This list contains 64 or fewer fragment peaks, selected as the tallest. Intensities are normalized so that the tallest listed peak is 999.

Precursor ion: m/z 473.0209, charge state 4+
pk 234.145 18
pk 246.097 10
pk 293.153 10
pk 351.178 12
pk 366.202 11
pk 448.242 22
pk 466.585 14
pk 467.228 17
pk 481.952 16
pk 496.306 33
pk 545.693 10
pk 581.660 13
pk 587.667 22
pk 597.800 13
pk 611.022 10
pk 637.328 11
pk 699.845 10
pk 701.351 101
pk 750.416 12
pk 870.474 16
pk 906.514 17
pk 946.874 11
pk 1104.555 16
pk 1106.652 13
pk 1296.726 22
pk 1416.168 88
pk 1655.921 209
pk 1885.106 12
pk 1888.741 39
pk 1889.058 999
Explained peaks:
1889.058 parent
1655.921 b14
496.306 b4
448.242 y4
1296.726 y11
234.145 y2
906.514 b8
870.474 y7
581.660 b15 3+
351.178 b3-NH3
293.153 y5 2+
Candidate sequences: {"RPNKPAELIAK[hydroxyisobutyryl]HVDSK": "highly likely, 85%"}
Chemical formula: C83H141N25O25; Precursor error: +0.8 ppm; Intensity explained: 76%; Cleavages seen: 8 of 15

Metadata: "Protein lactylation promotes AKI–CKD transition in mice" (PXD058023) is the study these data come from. Sample: Mus musculus. The sample: material: kidney. Peptides were generated by digestion with trypsin. MS/MS acquired on timsTOF Pro. Peaks come from MaxQuant's processed lists, in which most multiply charged fragments are given as 1+.